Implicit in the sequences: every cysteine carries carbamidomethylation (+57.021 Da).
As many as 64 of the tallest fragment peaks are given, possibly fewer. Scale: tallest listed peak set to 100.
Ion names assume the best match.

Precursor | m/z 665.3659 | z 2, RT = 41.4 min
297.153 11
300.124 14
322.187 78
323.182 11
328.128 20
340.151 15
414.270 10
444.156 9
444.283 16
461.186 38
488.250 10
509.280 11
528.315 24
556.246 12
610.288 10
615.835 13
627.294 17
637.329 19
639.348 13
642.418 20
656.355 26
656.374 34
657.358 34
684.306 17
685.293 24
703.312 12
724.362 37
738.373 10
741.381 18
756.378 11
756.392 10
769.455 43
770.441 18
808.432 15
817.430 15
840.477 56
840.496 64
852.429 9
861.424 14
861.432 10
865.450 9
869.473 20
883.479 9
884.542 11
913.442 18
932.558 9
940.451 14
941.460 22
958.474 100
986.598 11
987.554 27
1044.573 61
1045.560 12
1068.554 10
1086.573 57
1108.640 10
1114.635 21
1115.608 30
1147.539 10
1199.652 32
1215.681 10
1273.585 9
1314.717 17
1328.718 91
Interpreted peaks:
* 414.27 = y4+
* 528.32 = y5+
* 615.84 = y12++
* 639.35 = y6-NH3+
* 656.36 = prec-H2O++
* 656.37 = y6+
* 769.46 = y7+
* 840.50 = y8+
* 987.55 = y9+
* 1044.57 = y10+
* 1068.55 = b11-H2O+
* 1086.57 = b11+
* 1115.61 = y11+
Putative peptide: VN[+0.9840]AGFAIQNLGPK
How sure: 90%
Could also be: VNAGFAIQNLGPK selected as M+1 10%
The 1 Da shift has two readings: isotope or deamidation.
Modified residues: deamidation on N2
Molecular formula: C60H96N16O18
Precursor mass error: +6.3 ppm
Share of listed intensity explained: 28%
Bonds covered: 10 of 12
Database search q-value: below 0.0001
Protein match: Type IX secretion system protein PorV domain-containing protein (D1631_08170, A0A3M7LDE2)
Location: 211-223
Measured neutral mass: 1328.717 Da

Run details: The sample originates from Chryseobacterium nematophagum. Sample conditions: material: culture supernatant (secreted proteins); genotype: wild type; time: overnight culture; extract: TCA precipitation. Proteins were digested with trypsin. Analysis was carried out on timsTOF HT.